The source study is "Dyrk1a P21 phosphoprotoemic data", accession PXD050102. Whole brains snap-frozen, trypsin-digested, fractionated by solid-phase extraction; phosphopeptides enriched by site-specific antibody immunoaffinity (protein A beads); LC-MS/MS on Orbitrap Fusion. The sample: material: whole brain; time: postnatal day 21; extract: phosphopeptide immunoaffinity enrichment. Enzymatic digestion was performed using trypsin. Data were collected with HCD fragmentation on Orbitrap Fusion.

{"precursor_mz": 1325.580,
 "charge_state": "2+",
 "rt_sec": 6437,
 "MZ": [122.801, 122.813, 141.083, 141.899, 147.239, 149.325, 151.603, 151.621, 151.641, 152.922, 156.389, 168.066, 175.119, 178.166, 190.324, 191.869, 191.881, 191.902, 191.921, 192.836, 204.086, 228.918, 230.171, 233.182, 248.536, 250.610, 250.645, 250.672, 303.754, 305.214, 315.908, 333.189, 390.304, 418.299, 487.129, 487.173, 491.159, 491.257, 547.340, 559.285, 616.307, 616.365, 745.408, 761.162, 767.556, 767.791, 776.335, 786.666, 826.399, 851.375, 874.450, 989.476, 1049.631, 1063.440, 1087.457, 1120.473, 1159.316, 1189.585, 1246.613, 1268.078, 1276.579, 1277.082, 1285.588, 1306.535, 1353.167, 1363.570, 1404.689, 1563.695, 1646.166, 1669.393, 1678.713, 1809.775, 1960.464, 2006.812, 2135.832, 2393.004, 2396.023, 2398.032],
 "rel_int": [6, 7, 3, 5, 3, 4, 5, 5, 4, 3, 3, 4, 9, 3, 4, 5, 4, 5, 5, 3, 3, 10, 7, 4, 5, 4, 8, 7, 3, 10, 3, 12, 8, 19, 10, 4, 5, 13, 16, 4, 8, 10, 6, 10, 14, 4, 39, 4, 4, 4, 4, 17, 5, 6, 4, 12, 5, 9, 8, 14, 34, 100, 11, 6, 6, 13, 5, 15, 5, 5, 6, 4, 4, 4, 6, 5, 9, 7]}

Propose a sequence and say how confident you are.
{"[TMTpro]-LES[Phospho]EEDSIGWGTADC[Carbamidomethyl]GPEASR": 0.99}

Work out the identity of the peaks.
175.119 [y1], 305.214 [intact tag], 333.189 [y3], 390.304 [a1], 418.299 [b1], 547.340 [b2], 559.285 [y5], 616.307 [y6], 616.365 [b3-H3PO4], 745.408 [b4-H3PO4], 776.335 [y7], 874.450 [b5-H3PO4], 989.476 [b6-H3PO4], 1063.440 [y10], 1087.457 [b6], 1120.473 [y11], 1189.585 [b8-H3PO4], 1246.613 [b9-H3PO4], 1276.579 [parent-H3PO4 2+], 1277.082 [parent-H3PO4 2+ iso1], 1306.535 [y12], 1363.570 [y13], 1563.695 [y15], 1678.713 [y16]

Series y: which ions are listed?
y1, y3, y5, y6, y7, y10, y11, y12, y13, y15 and y16.

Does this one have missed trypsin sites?
None present.